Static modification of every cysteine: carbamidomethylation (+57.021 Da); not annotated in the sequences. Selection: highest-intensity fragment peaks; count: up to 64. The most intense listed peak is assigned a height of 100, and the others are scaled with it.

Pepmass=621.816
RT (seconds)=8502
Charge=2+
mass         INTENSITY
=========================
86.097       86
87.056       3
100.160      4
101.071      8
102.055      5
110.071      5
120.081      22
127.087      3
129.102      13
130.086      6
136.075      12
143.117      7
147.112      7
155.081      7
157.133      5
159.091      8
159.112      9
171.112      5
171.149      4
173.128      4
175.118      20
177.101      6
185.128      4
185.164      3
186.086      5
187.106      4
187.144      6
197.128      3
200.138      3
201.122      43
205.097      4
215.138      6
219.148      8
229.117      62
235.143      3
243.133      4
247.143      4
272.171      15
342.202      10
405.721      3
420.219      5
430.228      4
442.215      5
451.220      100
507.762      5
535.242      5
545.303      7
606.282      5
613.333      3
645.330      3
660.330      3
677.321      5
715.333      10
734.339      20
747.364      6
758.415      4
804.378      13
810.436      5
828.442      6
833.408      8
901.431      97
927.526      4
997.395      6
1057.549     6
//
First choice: DLIPGSDELQR (prob. 0.99)
Modified residues: none
Molecular formula: C52H87N15O20
Calculated monoisotopic mass: 1241.6252 Da
Cleavages seen: 7 of 10
Measured neutral mass: 1241.617 Da
Order not shown by the fragments: D1-L2, E8-Q10
Peak assignments:
86.097  imm(L/I)
101.071  imm(Q)
102.055  imm(E)
127.087  internal PG-CO
155.081  internal PG
175.118  y1+
201.122  a2+
215.138  internal EL-CO
229.117  b2+
243.133  internal EL
342.202  b3+
442.215  y8-H2O++
451.220  y8++
507.762  y9++
545.303  y4+
660.330  y5+
747.364  y6+
804.378  y7+
901.431  y8+

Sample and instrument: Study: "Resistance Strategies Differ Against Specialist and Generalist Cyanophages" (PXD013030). Proteins extracted in 2% SDC with sonication, reduced, alkylated and digested twice with trypsin, desalted on C18 tips; label-free reverse-phase nanoLC (180 min gradient) on a Q Exactive Plus, positive mode, top-10 HCD. Conditions of this sample: organism: Synechococcus; treatment: cyanophage infection. The enzyme used for digestion was trypsin. The fragmentation method was HCD.